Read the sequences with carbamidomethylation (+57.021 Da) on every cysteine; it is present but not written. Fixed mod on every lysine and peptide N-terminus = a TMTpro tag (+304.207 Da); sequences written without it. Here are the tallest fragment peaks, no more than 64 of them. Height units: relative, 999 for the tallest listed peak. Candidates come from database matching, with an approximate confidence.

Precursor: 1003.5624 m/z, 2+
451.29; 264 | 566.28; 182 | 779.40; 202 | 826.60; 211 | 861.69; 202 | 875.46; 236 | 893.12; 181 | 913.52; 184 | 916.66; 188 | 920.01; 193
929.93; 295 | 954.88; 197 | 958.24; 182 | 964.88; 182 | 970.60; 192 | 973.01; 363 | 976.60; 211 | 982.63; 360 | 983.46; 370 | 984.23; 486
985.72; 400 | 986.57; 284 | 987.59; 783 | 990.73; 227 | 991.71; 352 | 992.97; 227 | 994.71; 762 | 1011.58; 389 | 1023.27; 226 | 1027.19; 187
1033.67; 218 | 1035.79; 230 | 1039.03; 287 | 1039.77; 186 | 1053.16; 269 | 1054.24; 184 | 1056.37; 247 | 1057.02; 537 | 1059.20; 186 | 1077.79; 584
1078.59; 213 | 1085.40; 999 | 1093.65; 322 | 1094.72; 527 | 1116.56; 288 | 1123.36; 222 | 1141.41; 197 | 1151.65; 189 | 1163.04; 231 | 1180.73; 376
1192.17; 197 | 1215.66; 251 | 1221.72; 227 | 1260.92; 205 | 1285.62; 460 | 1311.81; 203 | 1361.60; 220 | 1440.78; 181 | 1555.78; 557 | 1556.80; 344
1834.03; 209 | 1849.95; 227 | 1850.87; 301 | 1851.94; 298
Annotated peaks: 451.29 y1, 566.28 y2, 826.60 y4, 875.46 b5, 913.52 y5, 994.71 prec-H2O++, 1093.65 b7, 1180.73 b8, 1440.78 b10, 1555.78 b11, 1556.80 b11 13C
Call: TLNNQFASFIDK (0.99)
Mods: only the fixed ones
Molecular formula: C79[13C]14H146N18[15N]4O26
Calculated mass: 2005.1130 Da
Precursor error: -1.4 ppm
Matched intensity: 19%
Backbone bonds with an ion: 5 of 11
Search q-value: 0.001
Order not shown by the fragments: T1-Q5, F6-A7, F9-I10

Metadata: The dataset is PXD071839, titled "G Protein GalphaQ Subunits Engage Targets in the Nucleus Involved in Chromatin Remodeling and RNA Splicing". The analysed material came from Homo sapiens. Biotin labeling (500 µM, 1 h), streptavidin pulldown, on-bead trypsin digestion, TMT10plex labeling, high-pH reversed-phase fractionation into 8 fractions; nano-LC C18 on Orbitrap Fusion with multinotch SPS-MS3; Proteome Discoverer 2.4. Proteins were cut into peptides with trypsin. Run on Orbitrap Fusion, fragmented with CID. Expect fragment mass errors of up to 0.5 m/z.